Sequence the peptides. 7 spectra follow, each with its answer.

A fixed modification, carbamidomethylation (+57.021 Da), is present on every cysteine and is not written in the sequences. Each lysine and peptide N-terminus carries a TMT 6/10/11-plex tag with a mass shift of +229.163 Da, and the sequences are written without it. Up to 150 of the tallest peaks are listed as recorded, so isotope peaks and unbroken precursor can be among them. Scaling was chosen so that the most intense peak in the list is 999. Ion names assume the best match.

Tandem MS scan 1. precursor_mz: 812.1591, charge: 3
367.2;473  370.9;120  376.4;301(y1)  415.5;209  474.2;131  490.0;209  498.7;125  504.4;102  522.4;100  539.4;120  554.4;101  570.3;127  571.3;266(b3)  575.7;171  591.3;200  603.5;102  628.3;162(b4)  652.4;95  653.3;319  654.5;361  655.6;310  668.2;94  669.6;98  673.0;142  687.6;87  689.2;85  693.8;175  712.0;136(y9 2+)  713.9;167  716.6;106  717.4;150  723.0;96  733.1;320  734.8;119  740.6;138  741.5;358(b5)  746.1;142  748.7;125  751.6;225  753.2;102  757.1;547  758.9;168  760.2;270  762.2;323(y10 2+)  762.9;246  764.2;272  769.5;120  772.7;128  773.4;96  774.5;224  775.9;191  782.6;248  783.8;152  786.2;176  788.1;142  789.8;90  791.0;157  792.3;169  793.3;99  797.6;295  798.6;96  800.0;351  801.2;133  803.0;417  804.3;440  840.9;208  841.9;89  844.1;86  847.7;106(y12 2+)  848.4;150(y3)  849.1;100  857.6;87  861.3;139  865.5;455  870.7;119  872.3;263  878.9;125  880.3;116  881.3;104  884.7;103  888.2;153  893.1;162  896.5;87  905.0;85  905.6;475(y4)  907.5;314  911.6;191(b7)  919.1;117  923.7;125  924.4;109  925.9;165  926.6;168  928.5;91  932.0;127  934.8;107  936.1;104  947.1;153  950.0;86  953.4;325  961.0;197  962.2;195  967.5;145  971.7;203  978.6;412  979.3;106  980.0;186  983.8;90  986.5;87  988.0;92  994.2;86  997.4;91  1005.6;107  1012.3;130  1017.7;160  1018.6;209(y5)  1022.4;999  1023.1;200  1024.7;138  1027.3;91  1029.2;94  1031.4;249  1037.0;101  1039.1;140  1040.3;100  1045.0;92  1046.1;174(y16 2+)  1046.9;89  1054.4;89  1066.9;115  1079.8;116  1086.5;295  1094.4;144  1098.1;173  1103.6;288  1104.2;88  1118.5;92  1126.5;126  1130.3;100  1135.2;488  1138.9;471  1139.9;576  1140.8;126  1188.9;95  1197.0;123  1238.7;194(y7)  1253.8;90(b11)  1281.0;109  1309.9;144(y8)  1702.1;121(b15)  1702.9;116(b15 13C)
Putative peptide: NVQGLGITIAGYIGDKK
Est. probability: 99%
Mods: only the fixed ones | Intensity explained: 13% | Organism: Homo sapiens | Residues whose order the peaks leave open: V2-Q3, G6-I7

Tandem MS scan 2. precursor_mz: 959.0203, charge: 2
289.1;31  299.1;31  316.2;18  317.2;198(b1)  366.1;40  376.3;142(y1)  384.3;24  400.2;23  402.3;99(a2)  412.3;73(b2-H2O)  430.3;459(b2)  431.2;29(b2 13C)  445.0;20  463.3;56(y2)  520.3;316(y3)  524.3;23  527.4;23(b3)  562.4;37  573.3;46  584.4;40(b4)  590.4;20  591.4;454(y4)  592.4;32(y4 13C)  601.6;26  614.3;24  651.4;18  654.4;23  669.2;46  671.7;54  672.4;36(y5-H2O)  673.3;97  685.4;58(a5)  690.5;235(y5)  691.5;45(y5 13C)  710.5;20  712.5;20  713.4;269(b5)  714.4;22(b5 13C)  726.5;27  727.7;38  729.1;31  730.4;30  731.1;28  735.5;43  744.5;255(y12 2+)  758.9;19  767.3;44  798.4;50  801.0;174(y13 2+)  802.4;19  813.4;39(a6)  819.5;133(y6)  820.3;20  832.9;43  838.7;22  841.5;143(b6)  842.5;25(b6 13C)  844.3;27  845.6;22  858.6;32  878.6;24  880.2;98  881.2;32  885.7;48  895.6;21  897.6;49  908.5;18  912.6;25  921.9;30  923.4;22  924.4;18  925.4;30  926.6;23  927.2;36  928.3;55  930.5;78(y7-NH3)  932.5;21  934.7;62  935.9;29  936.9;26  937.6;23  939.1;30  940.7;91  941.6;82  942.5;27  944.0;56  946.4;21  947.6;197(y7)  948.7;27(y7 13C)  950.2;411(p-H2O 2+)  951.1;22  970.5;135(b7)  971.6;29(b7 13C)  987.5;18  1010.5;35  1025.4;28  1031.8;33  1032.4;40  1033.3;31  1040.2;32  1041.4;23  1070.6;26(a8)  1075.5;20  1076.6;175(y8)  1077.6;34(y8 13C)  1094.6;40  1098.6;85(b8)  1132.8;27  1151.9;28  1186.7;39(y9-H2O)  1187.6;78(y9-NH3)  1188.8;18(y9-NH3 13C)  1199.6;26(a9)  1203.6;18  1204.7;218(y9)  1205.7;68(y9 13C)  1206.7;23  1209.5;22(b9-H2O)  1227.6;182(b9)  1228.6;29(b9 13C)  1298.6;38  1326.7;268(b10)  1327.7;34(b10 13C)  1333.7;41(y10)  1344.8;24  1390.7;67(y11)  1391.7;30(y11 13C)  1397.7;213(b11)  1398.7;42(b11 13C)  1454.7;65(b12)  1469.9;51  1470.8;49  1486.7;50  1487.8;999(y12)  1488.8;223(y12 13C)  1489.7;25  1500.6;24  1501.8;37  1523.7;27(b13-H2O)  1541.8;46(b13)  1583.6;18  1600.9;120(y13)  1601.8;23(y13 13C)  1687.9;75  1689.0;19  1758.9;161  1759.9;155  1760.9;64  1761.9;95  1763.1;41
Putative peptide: SLPGEQEQEVAGSK
Est. probability: 99%
Mods: only the fixed ones | Intensity explained: 68% | Organism: Homo sapiens | Residues whose order the peaks leave open: none

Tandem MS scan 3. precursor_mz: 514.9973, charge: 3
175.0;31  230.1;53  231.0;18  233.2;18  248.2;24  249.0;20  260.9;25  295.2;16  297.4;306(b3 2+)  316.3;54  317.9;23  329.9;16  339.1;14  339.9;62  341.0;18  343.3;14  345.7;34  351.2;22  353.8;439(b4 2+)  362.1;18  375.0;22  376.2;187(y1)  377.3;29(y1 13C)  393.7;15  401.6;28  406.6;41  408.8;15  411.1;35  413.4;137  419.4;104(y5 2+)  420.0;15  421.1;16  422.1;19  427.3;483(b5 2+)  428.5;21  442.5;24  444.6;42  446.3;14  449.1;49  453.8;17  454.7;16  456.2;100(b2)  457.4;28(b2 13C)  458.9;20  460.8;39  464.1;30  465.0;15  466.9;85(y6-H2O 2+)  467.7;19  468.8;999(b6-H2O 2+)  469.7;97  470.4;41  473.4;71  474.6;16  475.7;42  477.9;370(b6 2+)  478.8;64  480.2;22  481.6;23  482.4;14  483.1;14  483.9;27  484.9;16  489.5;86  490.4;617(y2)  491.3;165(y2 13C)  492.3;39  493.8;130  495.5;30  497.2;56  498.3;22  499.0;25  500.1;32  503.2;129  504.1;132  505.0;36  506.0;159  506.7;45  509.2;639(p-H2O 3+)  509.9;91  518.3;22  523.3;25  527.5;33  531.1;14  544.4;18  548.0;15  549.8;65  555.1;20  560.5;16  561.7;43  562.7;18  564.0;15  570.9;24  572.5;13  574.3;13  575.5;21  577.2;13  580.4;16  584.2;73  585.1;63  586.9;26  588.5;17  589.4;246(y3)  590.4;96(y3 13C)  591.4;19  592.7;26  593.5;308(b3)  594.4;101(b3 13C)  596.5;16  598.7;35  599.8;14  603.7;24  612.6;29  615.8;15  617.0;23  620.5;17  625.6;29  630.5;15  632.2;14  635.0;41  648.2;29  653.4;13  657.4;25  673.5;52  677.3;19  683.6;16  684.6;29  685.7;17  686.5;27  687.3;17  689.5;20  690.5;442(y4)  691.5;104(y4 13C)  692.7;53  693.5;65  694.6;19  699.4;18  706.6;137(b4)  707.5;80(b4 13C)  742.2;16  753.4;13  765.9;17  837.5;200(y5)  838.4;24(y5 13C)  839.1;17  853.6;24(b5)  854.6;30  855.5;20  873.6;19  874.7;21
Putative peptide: LLHIFTVNK
Est. probability: 99%
Mods: only the fixed ones | Intensity explained: 61% | Organism: Homo sapiens | Residues whose order the peaks leave open: L1-L2

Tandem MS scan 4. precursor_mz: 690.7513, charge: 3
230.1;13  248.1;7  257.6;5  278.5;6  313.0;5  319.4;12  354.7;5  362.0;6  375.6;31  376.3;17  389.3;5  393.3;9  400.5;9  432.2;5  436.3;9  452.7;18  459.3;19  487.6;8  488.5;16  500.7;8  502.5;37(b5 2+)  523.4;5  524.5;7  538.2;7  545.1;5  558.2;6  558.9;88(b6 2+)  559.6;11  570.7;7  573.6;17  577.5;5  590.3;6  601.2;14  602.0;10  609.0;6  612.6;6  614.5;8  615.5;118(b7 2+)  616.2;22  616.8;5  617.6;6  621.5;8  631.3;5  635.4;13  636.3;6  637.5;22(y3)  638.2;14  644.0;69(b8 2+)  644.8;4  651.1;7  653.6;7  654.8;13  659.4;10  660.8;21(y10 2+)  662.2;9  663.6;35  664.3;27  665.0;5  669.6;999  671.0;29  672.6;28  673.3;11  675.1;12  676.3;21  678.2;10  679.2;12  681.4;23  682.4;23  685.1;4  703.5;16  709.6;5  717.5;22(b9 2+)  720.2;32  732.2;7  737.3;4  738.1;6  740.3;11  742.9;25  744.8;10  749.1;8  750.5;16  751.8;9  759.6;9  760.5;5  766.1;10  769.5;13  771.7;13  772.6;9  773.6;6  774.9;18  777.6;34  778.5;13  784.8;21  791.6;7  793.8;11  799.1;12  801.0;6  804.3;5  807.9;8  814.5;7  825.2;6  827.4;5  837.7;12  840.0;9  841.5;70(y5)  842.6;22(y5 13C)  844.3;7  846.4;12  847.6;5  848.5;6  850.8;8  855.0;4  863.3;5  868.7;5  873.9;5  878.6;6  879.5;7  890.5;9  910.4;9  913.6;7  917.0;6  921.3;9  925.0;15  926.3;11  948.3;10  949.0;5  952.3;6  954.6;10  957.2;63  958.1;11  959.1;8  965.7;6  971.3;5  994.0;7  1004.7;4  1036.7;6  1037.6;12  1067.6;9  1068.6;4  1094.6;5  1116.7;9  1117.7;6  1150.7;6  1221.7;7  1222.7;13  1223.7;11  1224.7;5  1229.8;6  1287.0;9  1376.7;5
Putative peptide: YKPGVLLGFNM[Oxidation]K
Est. probability: 99%
Mods: oxidation on M11 | Intensity explained: 16% | Organism: Homo sapiens | Residues whose order the peaks leave open: Y1-K2, P3-V5, N10-K12

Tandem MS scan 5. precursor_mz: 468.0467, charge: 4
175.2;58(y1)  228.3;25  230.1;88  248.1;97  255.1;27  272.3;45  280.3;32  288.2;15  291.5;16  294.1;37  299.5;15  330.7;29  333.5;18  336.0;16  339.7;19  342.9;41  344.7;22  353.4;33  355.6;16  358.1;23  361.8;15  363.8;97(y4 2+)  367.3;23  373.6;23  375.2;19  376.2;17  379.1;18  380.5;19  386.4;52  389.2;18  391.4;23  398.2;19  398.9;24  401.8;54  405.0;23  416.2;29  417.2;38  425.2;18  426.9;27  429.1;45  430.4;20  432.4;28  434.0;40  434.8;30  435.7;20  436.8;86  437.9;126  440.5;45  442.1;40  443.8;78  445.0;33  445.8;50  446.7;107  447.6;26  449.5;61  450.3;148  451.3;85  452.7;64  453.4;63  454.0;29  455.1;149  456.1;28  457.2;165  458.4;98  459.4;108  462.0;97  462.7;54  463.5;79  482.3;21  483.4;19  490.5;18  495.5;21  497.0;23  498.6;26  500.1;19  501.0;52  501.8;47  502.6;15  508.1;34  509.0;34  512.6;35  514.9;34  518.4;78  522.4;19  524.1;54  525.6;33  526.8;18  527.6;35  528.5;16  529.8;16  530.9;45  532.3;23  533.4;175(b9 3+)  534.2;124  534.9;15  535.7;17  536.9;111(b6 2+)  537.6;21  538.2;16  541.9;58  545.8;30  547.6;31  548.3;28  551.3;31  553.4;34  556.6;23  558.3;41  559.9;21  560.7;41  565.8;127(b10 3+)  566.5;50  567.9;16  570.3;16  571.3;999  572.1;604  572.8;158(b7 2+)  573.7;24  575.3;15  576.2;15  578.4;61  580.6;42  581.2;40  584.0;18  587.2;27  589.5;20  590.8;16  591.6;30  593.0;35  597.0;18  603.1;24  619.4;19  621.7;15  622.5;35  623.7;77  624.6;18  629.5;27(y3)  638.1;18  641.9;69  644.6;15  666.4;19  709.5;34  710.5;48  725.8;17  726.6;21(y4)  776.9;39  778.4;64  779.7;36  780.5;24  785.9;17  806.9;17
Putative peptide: KTNAQAAPKPR
Est. probability: 99%
Mods: only the fixed ones | Intensity explained: 10% | Organism: Homo sapiens | Residues whose order the peaks leave open: K1-A6

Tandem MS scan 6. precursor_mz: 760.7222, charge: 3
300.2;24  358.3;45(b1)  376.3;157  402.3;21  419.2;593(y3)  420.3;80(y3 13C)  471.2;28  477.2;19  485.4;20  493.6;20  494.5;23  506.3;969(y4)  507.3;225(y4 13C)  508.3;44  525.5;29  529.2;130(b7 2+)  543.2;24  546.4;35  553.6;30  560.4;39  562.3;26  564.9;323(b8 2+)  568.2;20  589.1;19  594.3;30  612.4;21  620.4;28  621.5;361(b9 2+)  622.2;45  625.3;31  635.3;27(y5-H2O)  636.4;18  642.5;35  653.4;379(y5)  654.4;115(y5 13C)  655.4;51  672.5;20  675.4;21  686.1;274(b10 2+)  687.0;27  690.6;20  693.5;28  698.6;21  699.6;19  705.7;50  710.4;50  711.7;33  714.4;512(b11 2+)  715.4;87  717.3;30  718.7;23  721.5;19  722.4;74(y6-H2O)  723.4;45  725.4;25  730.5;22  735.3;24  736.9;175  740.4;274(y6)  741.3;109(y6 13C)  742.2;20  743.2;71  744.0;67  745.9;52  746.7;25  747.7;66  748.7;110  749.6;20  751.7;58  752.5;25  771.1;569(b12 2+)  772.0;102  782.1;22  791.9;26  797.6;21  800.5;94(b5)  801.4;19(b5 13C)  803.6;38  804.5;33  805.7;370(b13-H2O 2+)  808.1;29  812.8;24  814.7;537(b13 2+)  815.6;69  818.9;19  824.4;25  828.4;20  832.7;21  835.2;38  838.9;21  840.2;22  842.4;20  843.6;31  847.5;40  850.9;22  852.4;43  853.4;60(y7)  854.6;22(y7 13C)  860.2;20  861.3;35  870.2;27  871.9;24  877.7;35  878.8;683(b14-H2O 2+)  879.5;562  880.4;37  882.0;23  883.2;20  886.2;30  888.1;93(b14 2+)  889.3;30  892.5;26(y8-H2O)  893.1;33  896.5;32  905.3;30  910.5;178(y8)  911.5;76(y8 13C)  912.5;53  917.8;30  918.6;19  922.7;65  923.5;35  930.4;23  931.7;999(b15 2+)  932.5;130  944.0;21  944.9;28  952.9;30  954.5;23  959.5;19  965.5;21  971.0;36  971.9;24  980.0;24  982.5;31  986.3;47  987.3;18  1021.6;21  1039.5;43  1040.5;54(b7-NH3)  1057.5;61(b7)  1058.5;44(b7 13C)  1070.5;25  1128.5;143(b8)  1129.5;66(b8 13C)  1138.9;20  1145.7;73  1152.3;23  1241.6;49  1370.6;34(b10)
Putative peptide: QPEDTWAALEGLSFSPFR
Est. probability: 99%
Mods: only the fixed ones | Intensity explained: 65% | Organism: Homo sapiens | Residues whose order the peaks leave open: P2-T5, W6-A7, P16-R18

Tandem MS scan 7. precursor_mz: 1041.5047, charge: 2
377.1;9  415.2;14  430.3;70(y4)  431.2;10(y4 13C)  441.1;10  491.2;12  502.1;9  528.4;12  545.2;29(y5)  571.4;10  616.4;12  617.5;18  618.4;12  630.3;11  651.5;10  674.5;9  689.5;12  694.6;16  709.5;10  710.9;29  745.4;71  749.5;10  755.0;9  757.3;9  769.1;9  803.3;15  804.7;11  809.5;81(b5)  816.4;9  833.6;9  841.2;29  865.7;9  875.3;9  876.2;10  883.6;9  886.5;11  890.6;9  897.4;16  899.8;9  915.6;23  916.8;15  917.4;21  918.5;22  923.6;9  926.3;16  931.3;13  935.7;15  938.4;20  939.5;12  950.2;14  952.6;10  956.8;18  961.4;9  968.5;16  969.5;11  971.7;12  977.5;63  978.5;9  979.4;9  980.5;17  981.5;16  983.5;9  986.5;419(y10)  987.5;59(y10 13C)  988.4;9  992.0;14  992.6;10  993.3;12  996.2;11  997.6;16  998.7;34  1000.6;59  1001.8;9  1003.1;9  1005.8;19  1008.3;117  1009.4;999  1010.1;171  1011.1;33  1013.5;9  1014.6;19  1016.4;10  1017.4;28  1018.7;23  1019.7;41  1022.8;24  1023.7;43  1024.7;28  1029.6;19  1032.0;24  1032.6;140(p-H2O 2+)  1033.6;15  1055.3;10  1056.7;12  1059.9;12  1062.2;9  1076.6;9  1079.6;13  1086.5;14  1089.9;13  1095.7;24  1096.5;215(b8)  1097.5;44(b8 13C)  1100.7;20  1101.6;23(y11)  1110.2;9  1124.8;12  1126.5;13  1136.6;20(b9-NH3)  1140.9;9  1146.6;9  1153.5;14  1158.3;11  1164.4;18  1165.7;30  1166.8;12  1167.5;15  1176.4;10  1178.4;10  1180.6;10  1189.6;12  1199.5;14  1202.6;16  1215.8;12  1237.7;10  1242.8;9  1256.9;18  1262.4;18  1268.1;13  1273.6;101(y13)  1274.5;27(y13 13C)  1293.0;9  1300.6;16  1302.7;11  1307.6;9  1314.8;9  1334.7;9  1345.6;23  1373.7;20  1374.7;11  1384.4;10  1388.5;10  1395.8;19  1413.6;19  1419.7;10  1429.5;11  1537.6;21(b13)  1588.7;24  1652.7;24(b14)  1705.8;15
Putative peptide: FGM[Oxidation]LDATDGPGTEDAALR
Est. probability: 99%
Mods: oxidation on M3 | Intensity explained: 28% | Organism: Homo sapiens | Residues whose order the peaks leave open: F1-D5, A6-T7, G9-E13, A15-R18

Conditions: Sample origin: Homo sapiens. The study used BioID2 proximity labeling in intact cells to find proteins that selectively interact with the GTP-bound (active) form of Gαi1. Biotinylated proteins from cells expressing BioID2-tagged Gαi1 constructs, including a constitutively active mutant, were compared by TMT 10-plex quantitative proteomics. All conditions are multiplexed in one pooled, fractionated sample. Proteolysis was carried out with trypsin. Run on Orbitrap Fusion, fragmented with CID. Fragment tolerance: 0.5 m/z.